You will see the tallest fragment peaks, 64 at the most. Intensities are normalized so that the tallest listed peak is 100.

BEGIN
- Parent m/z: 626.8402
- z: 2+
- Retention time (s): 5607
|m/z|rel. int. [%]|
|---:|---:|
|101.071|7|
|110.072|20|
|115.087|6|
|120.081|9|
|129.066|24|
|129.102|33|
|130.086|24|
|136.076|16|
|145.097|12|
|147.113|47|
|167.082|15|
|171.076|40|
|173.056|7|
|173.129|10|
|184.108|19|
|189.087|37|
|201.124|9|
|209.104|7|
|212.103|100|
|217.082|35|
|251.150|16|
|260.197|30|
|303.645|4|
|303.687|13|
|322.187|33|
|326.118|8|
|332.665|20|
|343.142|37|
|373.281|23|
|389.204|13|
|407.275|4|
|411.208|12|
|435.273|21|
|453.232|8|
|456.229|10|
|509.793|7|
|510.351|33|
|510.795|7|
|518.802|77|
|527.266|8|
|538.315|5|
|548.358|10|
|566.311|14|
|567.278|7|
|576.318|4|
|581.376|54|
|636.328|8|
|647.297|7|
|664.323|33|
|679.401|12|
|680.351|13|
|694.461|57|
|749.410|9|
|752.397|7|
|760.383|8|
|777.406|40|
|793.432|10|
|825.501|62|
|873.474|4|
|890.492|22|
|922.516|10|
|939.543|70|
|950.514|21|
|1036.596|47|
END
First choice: TDPNMLAHLLK (firm, 99%)
PTMs: none; Molecular formula: C55H93N15O16S; Calculated monoisotopic mass: 1251.6645 Da; Bonds covered: 9 of 10; Protein's organism: Streptococcus mutans; Measured neutral mass: 1251.666 Da; Order taken from the database: A7-H8
What each peak is: internal-PN at 212.103, y9²⁺ at 518.802, y8 at 939.543, y7 at 825.501, y6 at 694.461, y5 at 581.376, y1 at 147.113, y9 at 1036.596, a2 at 189.087, internal-PNM at 343.142, b2 at 217.082, internal-PNMLAH at 664.323, internal-LAH at 322.187, y1-H2O at 129.102, y2 at 260.197, y1-NH3 at 130.086, y3 at 373.281, internal-LAHL at 435.273, imm H at 110.072, internal-PN-CO at 184.108, internal-HL at 251.150, internal-PNML at 456.229, y8-NH3 at 922.516, internal-PNMLA at 527.266, internal-AH at 209.104, y10²⁺ at 576.318

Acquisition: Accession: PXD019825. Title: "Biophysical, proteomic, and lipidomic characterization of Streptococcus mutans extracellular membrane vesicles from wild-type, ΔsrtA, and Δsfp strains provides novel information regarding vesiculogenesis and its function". The sample was taken from Streptococcus mutans serotype C. Sample conditions: material: cytoplasmic membrane; medium: Terleckyj defined medium; genotype: wild type. Digested with trypsin. Note that the instrument was Q Exactive HF.